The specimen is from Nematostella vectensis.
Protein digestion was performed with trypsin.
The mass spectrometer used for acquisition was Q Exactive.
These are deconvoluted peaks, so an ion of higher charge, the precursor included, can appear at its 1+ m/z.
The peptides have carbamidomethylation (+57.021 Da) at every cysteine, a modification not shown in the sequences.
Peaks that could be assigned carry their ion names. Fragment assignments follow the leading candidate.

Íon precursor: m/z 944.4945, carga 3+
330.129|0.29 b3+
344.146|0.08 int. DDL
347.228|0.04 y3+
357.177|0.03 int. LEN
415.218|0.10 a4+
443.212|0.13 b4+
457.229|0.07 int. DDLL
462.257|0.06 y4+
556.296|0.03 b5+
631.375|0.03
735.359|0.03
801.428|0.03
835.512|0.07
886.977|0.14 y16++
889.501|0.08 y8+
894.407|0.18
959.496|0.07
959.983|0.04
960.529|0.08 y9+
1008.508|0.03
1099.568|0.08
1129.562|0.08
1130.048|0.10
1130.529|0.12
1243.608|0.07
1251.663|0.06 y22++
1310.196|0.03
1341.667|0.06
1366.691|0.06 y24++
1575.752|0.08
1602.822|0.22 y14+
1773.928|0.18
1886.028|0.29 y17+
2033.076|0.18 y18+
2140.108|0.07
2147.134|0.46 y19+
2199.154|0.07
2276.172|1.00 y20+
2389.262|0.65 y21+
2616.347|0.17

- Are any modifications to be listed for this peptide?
  The answer is no.

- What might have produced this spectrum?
  VDDLLENFLGIRDEELANTLVDLSK (prob. 99%)